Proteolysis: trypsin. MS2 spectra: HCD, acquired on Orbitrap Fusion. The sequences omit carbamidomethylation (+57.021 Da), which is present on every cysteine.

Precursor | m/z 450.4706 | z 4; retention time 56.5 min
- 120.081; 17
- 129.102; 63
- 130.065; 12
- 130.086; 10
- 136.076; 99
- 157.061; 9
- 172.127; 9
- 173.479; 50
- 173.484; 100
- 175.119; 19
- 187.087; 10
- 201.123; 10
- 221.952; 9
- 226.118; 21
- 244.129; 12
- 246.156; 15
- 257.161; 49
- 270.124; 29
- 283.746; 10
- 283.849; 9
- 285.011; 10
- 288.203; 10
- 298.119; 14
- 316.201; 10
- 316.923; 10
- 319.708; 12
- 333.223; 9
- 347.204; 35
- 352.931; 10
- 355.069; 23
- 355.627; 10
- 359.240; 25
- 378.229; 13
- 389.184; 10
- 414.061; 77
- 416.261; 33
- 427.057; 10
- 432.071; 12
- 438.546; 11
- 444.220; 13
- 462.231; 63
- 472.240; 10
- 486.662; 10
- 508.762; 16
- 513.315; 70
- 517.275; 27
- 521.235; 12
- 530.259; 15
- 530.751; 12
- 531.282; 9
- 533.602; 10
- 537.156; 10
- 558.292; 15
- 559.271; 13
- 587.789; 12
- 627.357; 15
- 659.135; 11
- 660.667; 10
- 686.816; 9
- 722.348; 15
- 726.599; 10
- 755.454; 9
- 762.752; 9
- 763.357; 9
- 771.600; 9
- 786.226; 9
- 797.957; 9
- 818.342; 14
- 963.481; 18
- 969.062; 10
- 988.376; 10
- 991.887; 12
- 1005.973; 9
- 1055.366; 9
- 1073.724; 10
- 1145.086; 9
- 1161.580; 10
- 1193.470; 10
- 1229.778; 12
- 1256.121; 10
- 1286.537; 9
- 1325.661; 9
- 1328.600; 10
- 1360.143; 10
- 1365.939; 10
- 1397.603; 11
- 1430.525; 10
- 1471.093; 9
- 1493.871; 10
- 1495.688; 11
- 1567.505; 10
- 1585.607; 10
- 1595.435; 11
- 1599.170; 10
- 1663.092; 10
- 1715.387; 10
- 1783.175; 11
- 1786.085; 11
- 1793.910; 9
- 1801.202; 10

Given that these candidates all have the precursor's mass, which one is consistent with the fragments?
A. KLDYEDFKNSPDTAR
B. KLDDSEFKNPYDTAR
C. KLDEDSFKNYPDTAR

B. b and y ions matched in the spectrum: 4 for A, 9 for B and 7 for C.

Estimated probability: 0.98
Interpreted peaks: 120.081: immonium F, 136.076: immonium Y, 175.119: y1, 246.156: y2, 347.204: y3, 444.220: y4-18, 462.231: y4, 472.240: b4, 530.259: b9-18(2+), 530.751: b9-17(2+), 559.271: b5, 587.789: b10(2+), 722.348: y6, 963.481: b8
Probable second peptide in the scan: EWYDKNPGAIR, 3+, precursor 450.23. Ions: 288.203: y2, 359.240: y3, 416.261: y4, 513.315: y5, 627.357: y6, 755.454: y7